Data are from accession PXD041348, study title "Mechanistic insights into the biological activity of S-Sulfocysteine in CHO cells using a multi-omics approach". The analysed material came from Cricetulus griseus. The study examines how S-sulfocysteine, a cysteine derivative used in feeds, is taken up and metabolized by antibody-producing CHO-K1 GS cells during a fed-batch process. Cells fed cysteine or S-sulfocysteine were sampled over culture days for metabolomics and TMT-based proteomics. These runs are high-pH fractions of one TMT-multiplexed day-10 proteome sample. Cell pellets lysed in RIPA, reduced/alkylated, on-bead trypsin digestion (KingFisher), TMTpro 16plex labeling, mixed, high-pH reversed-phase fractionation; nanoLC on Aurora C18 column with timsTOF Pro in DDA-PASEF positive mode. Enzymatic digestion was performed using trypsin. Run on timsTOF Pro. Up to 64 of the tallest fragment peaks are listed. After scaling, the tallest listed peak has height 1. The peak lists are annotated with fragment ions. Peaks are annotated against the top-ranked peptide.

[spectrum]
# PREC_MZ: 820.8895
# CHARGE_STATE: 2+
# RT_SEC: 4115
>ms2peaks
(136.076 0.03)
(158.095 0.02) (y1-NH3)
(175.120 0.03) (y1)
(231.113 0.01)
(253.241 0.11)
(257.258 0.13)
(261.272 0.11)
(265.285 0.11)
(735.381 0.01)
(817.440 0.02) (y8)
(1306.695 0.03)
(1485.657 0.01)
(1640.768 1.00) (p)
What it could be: {"[+304.2071]-DC[+57.0215]EDAQVMAAAR": "60%", "something unlisted": "40%"}
Precursor neutral mass: 1639.764 Da